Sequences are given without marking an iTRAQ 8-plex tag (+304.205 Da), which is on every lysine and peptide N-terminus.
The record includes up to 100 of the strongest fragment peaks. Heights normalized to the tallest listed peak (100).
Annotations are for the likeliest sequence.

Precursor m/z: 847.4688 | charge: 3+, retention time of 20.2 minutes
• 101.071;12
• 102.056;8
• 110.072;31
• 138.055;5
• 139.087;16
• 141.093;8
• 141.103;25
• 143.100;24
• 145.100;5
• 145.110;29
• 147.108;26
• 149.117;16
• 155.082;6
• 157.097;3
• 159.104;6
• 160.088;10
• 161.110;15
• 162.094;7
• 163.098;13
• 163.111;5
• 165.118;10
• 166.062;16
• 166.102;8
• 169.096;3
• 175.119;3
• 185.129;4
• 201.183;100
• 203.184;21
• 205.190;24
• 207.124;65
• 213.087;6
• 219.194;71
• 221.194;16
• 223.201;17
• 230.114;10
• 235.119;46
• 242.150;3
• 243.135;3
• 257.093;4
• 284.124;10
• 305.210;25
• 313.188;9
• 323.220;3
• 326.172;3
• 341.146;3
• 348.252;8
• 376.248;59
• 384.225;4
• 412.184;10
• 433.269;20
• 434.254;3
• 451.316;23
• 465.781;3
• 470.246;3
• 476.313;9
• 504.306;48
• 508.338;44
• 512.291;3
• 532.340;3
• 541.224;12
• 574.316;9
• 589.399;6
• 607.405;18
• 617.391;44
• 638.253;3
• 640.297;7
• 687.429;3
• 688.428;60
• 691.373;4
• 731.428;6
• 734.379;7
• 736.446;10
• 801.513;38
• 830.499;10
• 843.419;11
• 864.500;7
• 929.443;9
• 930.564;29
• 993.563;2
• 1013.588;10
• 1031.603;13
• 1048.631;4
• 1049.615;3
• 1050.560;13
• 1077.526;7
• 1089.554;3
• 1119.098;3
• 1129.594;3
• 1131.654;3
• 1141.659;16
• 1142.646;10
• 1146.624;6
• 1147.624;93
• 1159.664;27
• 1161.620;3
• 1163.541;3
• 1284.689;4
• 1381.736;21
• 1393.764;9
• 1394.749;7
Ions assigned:
451.316 → y1 +K
508.338 → y2 +G
607.405 → y3 +V
736.446 → y4 +E
864.500 → y5 +Q
993.563 → y6 +E
1050.560 → y7 +G
1147.624 → y8 +P
574.316 → y8²⁺
1284.689 → y9 +H
1381.736 → y10 +P
691.373 → y10²⁺
376.248 → b1 +A
433.269 → b2 +G
504.306 → b3 +A
617.391 → b4 +I
688.428 → b5 +A
801.513 → b6 +I
930.564 → b7 +E
1031.603 → b8 +T
1159.664 → b9 +Q
1393.764 → b11 +PH
589.399 → y3-H2O
1129.594 → y8-H2O
1013.588 → b8-H2O
1141.659 → b9-H2O
1142.646 → b9-NH3
348.252 → a1
476.313 → a3
155.082 → internal PG
157.097 → internal VG
185.129 → internal AI
207.124 → internal PH-CO
230.114 → internal TQ
235.119 → internal PH
242.150 → internal GAI
243.135 → internal IE
284.124 → internal PGE
313.188 → internal GAIA
412.184 → internal PGEQ
541.224 → internal PGEQE
640.297 → internal PGEQEV
101.071 → Imm-Q
102.056 → Imm-E
110.072 → Imm-H
305.210 → cleaved tag
Possible peptides:
#1 AGAIAIETQPHPGEQEVGK (prob. 0.99)
Mods: only the fixed ones; Formula: C97[13C]14H182N30[15N]2O35; Monoisotopic mass: 2539.3856 Da; Precursor error: -0.4 ppm; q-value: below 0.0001; Taxon: Acanthochromis polyacanthus; Precursor neutral mass: 2539.385 Da; Residues whose order the peaks leave open: none

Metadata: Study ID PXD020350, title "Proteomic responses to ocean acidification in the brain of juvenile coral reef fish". The sample was obtained from Acanthochromis polyacanthus. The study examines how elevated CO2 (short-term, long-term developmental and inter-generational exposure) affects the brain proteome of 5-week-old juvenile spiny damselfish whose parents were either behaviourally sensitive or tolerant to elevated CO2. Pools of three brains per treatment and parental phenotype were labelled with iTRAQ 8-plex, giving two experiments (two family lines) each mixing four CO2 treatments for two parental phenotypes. Sample conditions: material: whole brain; time: juvenile, 5 weeks old; extract: protein, tryptic peptides, SCX fractionated; mixed channels: control and elevated CO2 (short-term, long-term, inter-generational) for sensitive and tolerant parental phenotypes. Enzymatic digestion was performed using trypsin. Measurements were performed with Q Exactive HF as the instrument.